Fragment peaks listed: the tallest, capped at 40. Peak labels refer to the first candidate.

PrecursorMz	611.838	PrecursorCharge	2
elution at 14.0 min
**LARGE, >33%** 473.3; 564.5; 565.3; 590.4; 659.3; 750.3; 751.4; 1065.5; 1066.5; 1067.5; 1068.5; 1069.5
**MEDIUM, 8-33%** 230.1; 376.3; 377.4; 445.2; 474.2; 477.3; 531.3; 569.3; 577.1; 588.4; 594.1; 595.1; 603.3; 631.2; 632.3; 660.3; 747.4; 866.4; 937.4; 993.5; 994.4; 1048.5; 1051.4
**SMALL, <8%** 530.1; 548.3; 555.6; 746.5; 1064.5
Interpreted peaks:
* 376.3 = y1
* 445.2 = a3
* 473.3 = b3
* 477.3 = y2
* 530.1 = b4
* 564.5 = y3
* 659.3 = b5
* 746.5 = b6
* 750.3 = y5
Best match: [TMT6plex]-GGEGESTK[TMT6plex], near certain, 99%
Mods: a TMT 6/10/11-plex tag on the N-terminus and a TMT 6/10/11-plex tag on K8 | Chemical formula: C45[13C]8H89N11[15N]2O19 | Monoisotopic mass: 1221.6607 Da | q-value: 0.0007 | Protein match: Crystallin beta-gamma domain containing 1 (Crybg1, A0A0G2JG52) | Protein positions: 716-723 | Precursor neutral mass: 1221.661 Da

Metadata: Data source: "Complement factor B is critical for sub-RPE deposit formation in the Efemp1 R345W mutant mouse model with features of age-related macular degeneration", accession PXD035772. The specimen is from Mus musculus. The protease used was trypsin. Note that the data were acquired on Orbitrap Fusion Lumos with CID fragmentation. Expect fragment mass errors of up to 0.5 m/z.